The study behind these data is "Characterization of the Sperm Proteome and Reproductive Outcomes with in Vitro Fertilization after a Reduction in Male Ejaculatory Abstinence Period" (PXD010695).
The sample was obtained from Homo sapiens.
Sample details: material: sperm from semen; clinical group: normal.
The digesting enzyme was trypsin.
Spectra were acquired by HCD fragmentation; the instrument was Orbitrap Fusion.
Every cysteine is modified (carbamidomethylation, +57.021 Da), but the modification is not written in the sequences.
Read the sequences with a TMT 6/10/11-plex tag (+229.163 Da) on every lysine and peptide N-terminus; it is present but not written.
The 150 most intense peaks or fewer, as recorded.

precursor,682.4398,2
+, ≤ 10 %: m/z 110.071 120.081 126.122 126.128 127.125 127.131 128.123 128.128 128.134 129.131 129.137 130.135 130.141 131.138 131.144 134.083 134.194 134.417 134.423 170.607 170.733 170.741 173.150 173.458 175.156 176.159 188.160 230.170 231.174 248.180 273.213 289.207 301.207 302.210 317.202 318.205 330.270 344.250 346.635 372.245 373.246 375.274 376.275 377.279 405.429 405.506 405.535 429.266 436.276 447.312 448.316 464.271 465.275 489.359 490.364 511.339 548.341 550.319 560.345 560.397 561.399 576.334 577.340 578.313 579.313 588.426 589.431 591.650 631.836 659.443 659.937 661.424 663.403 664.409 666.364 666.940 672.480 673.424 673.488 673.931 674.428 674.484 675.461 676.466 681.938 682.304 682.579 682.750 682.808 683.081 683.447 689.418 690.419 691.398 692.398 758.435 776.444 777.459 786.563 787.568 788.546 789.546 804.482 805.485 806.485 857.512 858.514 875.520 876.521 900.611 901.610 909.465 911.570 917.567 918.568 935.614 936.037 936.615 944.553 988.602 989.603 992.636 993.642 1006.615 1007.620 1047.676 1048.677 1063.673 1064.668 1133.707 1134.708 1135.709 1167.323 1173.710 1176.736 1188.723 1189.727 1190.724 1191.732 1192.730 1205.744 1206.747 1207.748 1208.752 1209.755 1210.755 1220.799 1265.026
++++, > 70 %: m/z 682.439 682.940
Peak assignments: 376.275 -> y1 | 489.359 -> y2 | 588.426 -> y3 | 675.461 -> y4 | 788.546 -> y5 | 935.614 -> y6 | 992.636 -> y7 | 1063.673 -> y8 | 301.207 -> b1 | 372.245 -> b2 | 429.266 -> b3 | 576.334 -> b4 | 689.418 -> b5 | 776.444 -> b6 | 875.520 -> b7 | 988.602 -> b8 | 758.435 -> b6-H2O | 857.512 -> b7-H2O | 273.213 -> a1 | 344.250 -> a2 | 548.341 -> a4 | 661.424 -> a5 | 673.931 -> precursor-NH3(2+) | 682.439 -> precursor(2+) | 120.081 -> F immonium | 230.170 -> whole tag | 126.122 -> tag reporter | 126.128 -> tag reporter | 127.125 -> tag reporter | 127.131 -> tag reporter | 128.123 -> tag reporter | 128.128 -> tag reporter | 128.134 -> tag reporter | 129.131 -> tag reporter | 129.137 -> tag reporter | 130.135 -> tag reporter | 130.141 -> tag reporter | 131.138 -> tag reporter | 131.144 -> tag reporter | 231.174 -> whole tag M+1 | 302.210 -> b1 M+1 | 373.246 -> b2 M+1 | 377.279 -> y1 M+1 | 490.364 -> y2 M+1 | 577.340 -> b4 M+1 | 589.431 -> y3 M+1 | 674.428 -> precursor-NH3(2+) M+1 | 676.466 -> y4 M+1 | 690.419 -> b5 M+1 | 789.546 -> y5 M+1 | 858.514 -> b7-H2O M+1 | 876.521 -> b7 M+1 | 936.615 -> y6 M+1 | 989.603 -> b8 M+1 | 993.642 -> y7 M+1 | 1064.668 -> y8 M+1
ID: AAGFISVLK, very high
Formula: C59[13C]8H112N12[15N]2O15
Calculated mass: 1362.8641 Da
Error: +0.7 ppm
Bonds covered: 8 of 8
Protein match: Solute carrier family 2, facilitated glucose transporter member 5 (SLC2A5, P22732)
Organism: Homo sapiens
Precursor neutral mass: 1362.865 Da
Order taken from the database: none